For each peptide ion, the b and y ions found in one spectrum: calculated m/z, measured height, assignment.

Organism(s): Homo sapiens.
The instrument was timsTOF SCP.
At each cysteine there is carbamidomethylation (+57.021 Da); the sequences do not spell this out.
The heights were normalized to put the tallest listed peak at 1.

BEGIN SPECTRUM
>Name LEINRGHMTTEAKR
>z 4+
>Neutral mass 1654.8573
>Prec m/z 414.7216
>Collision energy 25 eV
mass/charge | rel. int. | Ion
303.214 | 0.238 | y2
374.251 | 1.000 | y3
418.718 | 0.867 | y7^2+
476.245 | 0.743 | b8^2+
503.294 | 0.771 | y4
577.293 | 0.552 | b10^2+
593.809 | 0.457 | y10^2+
604.341 | 0.848 | y5
641.814 | 0.552 | b11^2+
650.831 | 0.800 | y11^2+
677.333 | 0.467 | b12^2+
705.389 | 0.362 | y6
707.373 | 0.628 | y12^2+
820.442 | 0.457 | b7
836.429 | 0.581 | y7
END SPECTRUM

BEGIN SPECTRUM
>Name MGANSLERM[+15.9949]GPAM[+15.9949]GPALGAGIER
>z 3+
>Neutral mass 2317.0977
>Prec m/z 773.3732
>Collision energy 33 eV
mass/charge | rel. int. | Ion
260.106 | 0.590 | b3
374.149 | 0.370 | b4
442.253 | 0.870 | y9^2+
461.181 | 0.400 | b5
474.267 | 0.750 | y4
503.726 | 0.210 | b9^2+
532.237 | 0.810 | b10^2+
544.282 | 0.480 | y11^2+
545.304 | 0.690 | y5
574.265 | 0.400 | b6
579.800 | 0.850 | y12^2+
602.326 | 0.760 | y6
616.282 | 0.510 | b12^2+
628.327 | 0.770 | y13^2+
656.838 | 0.680 | y14^2+
689.799 | 0.430 | b13^2+
703.308 | 0.490 | b7
715.410 | 0.460 | y7
718.310 | 0.680 | b14^2+
730.355 | 0.430 | y15^2+
786.447 | 0.540 | y8
802.355 | 1.000 | b16^2+
808.406 | 0.920 | y16^2+
859.409 | 0.930 | b8
872.927 | 0.380 | y17^2+
883.500 | 0.720 | y9
929.469 | 0.710 | y18^2+
940.521 | 0.410 | y10
972.985 | 0.530 | y19^2+
1030.007 | 0.350 | y20^2+
1087.556 | 0.320 | y11
END SPECTRUM

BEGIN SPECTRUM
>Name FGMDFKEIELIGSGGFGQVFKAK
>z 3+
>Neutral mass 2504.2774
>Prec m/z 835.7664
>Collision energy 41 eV
mass/charge | rel. int. | Ion
346.245 | 0.186 | y3
389.235 | 0.415 | y7^2+
428.189 | 0.636 | b7^2+
451.165 | 0.475 | b4
493.313 | 0.687 | y4
549.252 | 0.687 | b9^2+
563.306 | 0.466 | y11^2+
592.382 | 0.220 | y5
598.233 | 0.347 | b5
648.359 | 0.237 | y13^2+
662.336 | 0.661 | b11^2+
704.901 | 1.000 | y14^2+
720.440 | 0.466 | y6
726.328 | 0.398 | b6
734.363 | 0.424 | b13^2+
777.462 | 0.305 | y7
855.371 | 0.483 | b7
924.530 | 0.280 | y8
968.455 | 0.483 | b8
1097.497 | 0.093 | b9
END SPECTRUM

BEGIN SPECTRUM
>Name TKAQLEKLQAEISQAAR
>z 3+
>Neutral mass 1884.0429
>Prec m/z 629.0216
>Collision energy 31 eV
mass/charge | rel. int. | Ion
230.150 | 0.261 | b2
246.156 | 0.248 | y2
301.187 | 0.203 | b3
317.193 | 0.196 | y3
323.188 | 0.270 | y6^2+
423.227 | 0.307 | y8^2+
429.246 | 0.374 | b4
445.252 | 0.294 | y4
456.779 | 0.199 | b8^2+
487.257 | 0.301 | y9^2+
520.809 | 0.316 | b9^2+
532.284 | 1.000 | y5
542.330 | 0.374 | b5
543.799 | 0.258 | y10^2+
556.327 | 0.239 | b10^2+
607.846 | 0.494 | y11^2+
620.848 | 0.368 | b11^2+
645.368 | 0.751 | y6
671.372 | 0.144 | b6
672.367 | 0.485 | y12^2+
677.390 | 0.199 | b12^2+
720.906 | 0.135 | b13^2+
728.910 | 0.307 | y13^2+
774.410 | 0.629 | y7
784.936 | 0.270 | b14^2+
792.939 | 0.199 | y14^2+
799.467 | 0.267 | b7
820.454 | 0.086 | b15^2+
828.457 | 0.592 | y15^2+
845.448 | 0.797 | y8
855.973 | 0.123 | b16^2+
912.551 | 0.037 | b8
973.506 | 0.147 | y9
1086.590 | 0.178 | y10
1214.685 | 0.083 | y11
1240.690 | 0.071 | b11
END SPECTRUM

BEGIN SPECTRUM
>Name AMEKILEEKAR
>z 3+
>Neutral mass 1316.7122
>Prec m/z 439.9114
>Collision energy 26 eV
mass/charge | rel. int. | Ion
246.156 | 0.693 | y2
332.127 | 0.356 | b3
373.214 | 0.509 | y6^2+
374.251 | 0.528 | y3
429.756 | 0.534 | y7^2+
460.222 | 0.276 | b4
493.803 | 0.411 | y8^2+
503.294 | 0.528 | y4
558.325 | 0.736 | y9^2+
572.308 | 0.417 | b10^2+
573.307 | 0.454 | b5
623.845 | 0.448 | y10^2+
632.336 | 0.663 | y5
686.391 | 0.270 | b6
745.420 | 1.000 | y6
858.504 | 0.485 | y7
986.599 | 0.055 | y8
END SPECTRUM

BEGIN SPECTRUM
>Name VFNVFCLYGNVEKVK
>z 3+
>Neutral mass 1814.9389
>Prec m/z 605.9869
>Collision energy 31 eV
mass/charge | rel. int. | Ion
361.187 | 0.229 | b3
374.276 | 0.481 | y3
468.761 | 1.000 | y8^2+
503.319 | 0.145 | y4
607.324 | 0.443 | b5
678.853 | 0.519 | y11^2+
716.430 | 0.634 | y6
728.387 | 0.466 | y12^2+
773.452 | 0.069 | y7
785.408 | 0.489 | y13^2+
858.943 | 0.511 | y14^2+
936.515 | 0.168 | y8
1049.599 | 0.298 | y9
END SPECTRUM

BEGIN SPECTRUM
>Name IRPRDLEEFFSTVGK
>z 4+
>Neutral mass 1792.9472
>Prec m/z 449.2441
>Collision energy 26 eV
mass/charge | rel. int. | Ion
303.203 | 0.613 | y3
319.690 | 1.000 | b5^2+
376.232 | 0.677 | b6^2+
404.250 | 0.202 | y4
440.754 | 0.524 | b7^2+
491.282 | 0.911 | y5
505.275 | 0.581 | b8^2+
578.798 | 0.919 | y10^2+
578.809 | 0.677 | b9^2+
638.351 | 0.347 | y6
638.373 | 0.314 | b5
652.343 | 0.436 | b10^2+
1009.543 | 0.073 | b8
END SPECTRUM